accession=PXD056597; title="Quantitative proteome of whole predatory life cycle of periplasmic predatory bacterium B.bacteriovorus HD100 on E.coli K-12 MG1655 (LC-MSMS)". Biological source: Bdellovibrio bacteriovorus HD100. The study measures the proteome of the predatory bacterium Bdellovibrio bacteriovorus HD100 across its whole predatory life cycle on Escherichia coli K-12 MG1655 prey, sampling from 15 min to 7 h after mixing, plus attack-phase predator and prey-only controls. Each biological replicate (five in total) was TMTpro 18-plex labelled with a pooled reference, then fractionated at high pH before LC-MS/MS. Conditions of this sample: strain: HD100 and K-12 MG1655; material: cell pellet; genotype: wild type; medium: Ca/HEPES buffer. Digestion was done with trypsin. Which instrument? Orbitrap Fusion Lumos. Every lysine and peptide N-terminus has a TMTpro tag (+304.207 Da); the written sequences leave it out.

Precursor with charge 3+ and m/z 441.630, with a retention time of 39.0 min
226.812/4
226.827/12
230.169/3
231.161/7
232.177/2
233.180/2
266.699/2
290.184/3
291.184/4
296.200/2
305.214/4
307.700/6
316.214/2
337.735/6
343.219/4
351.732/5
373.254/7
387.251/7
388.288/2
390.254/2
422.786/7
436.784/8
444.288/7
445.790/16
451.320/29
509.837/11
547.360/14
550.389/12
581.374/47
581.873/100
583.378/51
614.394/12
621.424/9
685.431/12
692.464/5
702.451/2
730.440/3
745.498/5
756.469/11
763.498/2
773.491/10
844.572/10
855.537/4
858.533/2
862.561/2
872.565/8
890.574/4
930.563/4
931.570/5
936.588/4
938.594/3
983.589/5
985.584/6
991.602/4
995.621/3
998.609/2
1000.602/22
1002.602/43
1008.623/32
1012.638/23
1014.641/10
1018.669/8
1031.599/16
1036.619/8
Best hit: RVAAAVK, probability 99%
Mods: only the fixed ones
Elemental formula: C47[13C]14H109N13[15N]4O14
Intensity explained: 26%
Cleavages seen: 6 of 6
Species: Bdellovibrio bacteriovorus
Residues the ladder does not order: none
Fragment ions:
231.161  b1++
305.214  intact tag
307.700  b3-NH3++
316.214  b3++
343.219  b4-NH3++
351.732  b4++
387.251  b5++
436.784  b6++
451.320  y1+
550.389  y2+
614.394  b3-NH3+
621.424  y3+
685.431  b4-NH3+
692.464  y4+
702.451  b4+
745.498  a5+
756.469  b5-NH3+
763.498  y5+
773.491  b5+
844.572  a6+
855.537  b6-NH3+
862.561  y6+
872.565  b6+